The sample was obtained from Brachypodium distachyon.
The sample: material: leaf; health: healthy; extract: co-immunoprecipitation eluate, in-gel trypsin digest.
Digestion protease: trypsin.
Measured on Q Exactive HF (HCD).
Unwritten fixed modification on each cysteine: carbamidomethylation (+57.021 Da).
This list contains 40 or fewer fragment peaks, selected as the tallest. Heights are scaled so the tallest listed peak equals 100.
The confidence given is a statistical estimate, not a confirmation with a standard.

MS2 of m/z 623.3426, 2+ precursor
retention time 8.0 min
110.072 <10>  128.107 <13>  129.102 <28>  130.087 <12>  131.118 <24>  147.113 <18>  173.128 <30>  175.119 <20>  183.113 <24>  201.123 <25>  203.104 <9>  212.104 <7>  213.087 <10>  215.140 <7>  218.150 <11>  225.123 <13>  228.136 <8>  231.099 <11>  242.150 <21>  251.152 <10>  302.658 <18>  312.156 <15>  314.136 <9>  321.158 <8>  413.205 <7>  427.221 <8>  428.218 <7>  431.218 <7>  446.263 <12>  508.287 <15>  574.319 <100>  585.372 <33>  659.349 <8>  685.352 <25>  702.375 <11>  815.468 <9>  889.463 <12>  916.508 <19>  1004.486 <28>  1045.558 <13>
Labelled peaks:
* 129.102 = y1-18
* 130.087 = y1-17
* 147.113 = y1
* 173.128 = a2
* 183.113 = b2-18
* 201.123 = b2
* 203.104 = internal TE-28
* 213.087 = internal TE-18
* 215.140 = internal TL
* 231.099 = internal TE
* 242.150 = internal LQ
* 312.156 = b3-18
* 413.205 = b4-18
* 431.218 = b4
* 574.319 = y6
* 685.352 = y7-17
* 702.375 = y7
* 815.468 = y8
* 916.508 = y9
* 1045.558 = y10
Proposed peptides:
#1 VTETLQPGSSVK [very strong, 99%]
Modifications: none
Theoretical neutral mass: 1244.6612 Da
Share of listed intensity explained: 60%
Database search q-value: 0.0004
From protein: peptidylprolyl isomerase (LOC100843542, I1GYS7)
Measured neutral mass: 1244.671 Da
Residues whose order the peaks leave open: V1-T2, P7-V11